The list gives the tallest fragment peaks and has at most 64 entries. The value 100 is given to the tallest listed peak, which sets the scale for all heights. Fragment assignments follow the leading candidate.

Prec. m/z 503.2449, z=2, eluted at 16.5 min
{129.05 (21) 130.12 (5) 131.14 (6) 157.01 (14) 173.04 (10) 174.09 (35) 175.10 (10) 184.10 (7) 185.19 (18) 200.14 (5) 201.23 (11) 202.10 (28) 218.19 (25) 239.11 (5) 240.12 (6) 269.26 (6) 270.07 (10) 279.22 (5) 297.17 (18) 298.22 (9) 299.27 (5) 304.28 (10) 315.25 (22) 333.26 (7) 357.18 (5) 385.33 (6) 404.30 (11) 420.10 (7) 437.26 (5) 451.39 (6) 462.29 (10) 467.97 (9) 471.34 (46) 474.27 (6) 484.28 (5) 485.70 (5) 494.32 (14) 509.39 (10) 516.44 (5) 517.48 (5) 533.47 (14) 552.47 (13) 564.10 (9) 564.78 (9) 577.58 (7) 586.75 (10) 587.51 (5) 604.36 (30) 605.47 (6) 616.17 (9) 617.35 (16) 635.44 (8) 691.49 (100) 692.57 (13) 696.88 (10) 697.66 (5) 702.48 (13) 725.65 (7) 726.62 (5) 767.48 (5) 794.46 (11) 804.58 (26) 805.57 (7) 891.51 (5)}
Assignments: 174.09 a2; 184.10 b2-H2O; 185.19 b2-NH3; 200.14 y2-H2O; 201.23 y2-NH3; 202.10 b2; 218.19 y2; 297.17 b3-H2O; 315.25 b3; 333.26 y3; 385.33 b4-NH3; 404.30 y4; 494.32 parent-H2O(2+); 533.47 y5; 604.36 y6; 605.47 y6 M+1; 691.49 y7; 692.57 y7 M+1; 804.58 y8; 805.57 y8 M+1; 891.51 y9
Candidates, best first:
- NSLSAEADAK, very strong
Mods: none
Elemental formula: C40H68N12O18
Calculated mass: 1004.4775 Da
Error: -2.2 ppm
Organism: Methylorubrum extorquens
Precursor neutral mass: 1004.475 Da

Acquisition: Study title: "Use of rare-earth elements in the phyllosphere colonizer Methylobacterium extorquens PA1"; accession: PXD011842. The biological source of the sample is Methylorubrum extorquens PA1. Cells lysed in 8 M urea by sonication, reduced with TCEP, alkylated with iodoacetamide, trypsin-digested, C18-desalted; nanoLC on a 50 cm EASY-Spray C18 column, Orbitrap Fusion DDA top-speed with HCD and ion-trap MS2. Conditions of this sample: strain: PA1; material: bacterial cells. For digestion, trypsin was used. Acquisition: HCD on Orbitrap Fusion. Low-resolution MS/MS; allow 0.5 m/z on fragment masses.